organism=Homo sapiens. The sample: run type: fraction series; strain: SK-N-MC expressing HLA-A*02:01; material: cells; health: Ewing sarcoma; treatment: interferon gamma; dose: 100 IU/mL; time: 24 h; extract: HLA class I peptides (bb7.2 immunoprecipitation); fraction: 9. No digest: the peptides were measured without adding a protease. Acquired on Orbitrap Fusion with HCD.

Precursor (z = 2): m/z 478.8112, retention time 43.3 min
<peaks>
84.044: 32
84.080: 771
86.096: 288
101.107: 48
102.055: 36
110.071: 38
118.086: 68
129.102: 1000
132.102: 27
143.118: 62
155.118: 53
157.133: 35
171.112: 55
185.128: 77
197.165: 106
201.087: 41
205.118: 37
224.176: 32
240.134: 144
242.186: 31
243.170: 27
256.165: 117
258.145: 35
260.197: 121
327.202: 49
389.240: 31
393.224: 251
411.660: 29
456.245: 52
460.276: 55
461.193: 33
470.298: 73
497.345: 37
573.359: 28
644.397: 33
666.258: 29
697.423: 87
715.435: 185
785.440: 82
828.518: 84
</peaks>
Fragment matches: 132.10 (y1+ +L), 260.20 (y2+ +K), 389.24 (y3+ +E), 460.28 (y4+ +A), 573.36 (y5+ +I), 644.40 (y6+ +A), 715.44 (y7+ +A), 828.52 (y8+ +I), 242.19 (b2+ +KI), 497.35 (b5+ +AAI), 697.42 (b7+ +AE), 243.17 (y2-NH3+), 224.18 (b2-H2O+), 101.11 (a1+), 470.30 (precursor-NH3++), 256.17 (IAA internal), 327.20 (AAIA internal), 84.04 (imm(E-H2O)), 84.08 (imm(K-NH3)), 86.10 (imm(L/I)), 102.06 (imm(E))
Proposed peptides:
  KIAAIAEKL: 0.99
Modifications: none; Theoretical neutral mass: 955.6066 Da; Precursor error: +1.3 ppm; Explained intensity: 50%; Bond coverage: 8 of 8; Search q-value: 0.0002; Measured neutral mass: 955.608 Da